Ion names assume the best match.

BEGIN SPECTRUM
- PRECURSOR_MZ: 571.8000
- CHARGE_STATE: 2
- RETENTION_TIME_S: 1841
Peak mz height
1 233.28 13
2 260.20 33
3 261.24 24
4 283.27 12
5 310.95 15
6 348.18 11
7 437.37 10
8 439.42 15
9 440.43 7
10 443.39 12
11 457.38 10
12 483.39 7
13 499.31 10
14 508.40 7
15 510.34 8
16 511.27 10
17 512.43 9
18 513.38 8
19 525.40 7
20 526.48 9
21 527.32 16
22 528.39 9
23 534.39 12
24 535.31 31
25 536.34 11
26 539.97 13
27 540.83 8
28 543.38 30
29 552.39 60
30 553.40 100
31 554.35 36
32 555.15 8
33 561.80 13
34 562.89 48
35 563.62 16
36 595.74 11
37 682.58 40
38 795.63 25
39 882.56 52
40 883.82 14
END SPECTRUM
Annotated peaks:
- y3, 437.37
- y4, 508.40
- y6, 682.58
- y7, 795.63
- y8, 882.56
- b3, 348.18
- b4-H2O, 443.39
- a2, 233.28
- parent-H2O++, 562.89
Top candidate: M[Oxidation]LSISSAYVR - 99%
Calculated mass: 1141.5801 Da; Precursor mass error: +4.6 ppm; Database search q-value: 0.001; Taxon: Mus musculus; Observed mass: 1141.585 Da; Order taken from the database: M1-L2, Y8-R10

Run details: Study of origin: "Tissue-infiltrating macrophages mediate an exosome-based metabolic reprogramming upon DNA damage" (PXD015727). The sample analysed here came from Mus musculus. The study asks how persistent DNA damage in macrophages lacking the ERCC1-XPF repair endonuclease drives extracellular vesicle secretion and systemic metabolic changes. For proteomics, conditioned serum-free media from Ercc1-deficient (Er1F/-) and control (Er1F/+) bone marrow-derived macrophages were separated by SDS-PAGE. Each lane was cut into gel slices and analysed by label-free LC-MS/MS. Peptides were produced with trypsin as the protease. Instrument for these spectra: LTQ Orbitrap. Fragments were measured at unit resolution, so match them within 0.5 m/z.